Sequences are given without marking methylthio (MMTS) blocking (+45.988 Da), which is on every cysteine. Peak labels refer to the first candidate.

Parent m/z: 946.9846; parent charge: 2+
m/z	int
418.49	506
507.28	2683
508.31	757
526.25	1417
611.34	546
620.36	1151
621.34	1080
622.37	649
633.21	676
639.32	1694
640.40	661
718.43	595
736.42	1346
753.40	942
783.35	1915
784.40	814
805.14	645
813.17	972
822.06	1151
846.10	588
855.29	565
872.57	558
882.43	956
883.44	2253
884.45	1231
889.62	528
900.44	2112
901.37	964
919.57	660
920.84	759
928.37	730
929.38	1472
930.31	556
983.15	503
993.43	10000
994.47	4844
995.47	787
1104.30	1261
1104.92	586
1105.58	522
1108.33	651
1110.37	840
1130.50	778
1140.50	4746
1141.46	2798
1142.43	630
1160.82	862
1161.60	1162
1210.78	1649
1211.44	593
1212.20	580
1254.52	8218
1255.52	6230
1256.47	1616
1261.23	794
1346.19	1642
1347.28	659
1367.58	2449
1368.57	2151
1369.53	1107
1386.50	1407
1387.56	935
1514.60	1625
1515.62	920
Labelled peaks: 507.28 y4, 526.25 b4, 611.34 a5, 620.36 y5, 639.32 b5, 640.40 b5 isotope, 736.42 b6-NH3, 753.40 b6, 783.35 y6, 784.40 y6 isotope, 822.06 y13++, 882.43 b7-H2O, 883.44 b7-NH3, 884.45 b7-NH3 isotope, 900.44 b7, 901.37 b7 isotope, 993.43 y8, 994.47 y8 isotope, 1110.37 b9, 1140.50 y9, 1141.46 y9 isotope, 1254.52 y10, 1255.52 y10 isotope, 1367.58 y11, 1386.50 b11, 1387.56 b11 isotope, 1514.60 y12, 1515.62 y12 isotope
Sequence: YSQFINFPIYIWSSK
Assignment confidence: 99%
Monoisotopic mass: 1891.9509 Da
Mass error: +2.0 ppm
Intensity explained: 68%
Bonds covered: 9 of 14
Protein: Heat shock protein 83 (BEMITA_LOCUS7799, A0A7S5HG21)
Taxon: Bemisia tabaci
Precursor neutral mass: 1891.955 Da

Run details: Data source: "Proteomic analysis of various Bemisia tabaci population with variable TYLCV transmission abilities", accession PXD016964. Sample: Bemisia tabaci. Experimental condition: material: whole adult insects; medium: cotton seedlings. Proteolytic enzyme: trypsin. The peptides were measured on LTQ Orbitrap Velos. Fragments were measured at unit resolution, so match them within 0.5 m/z.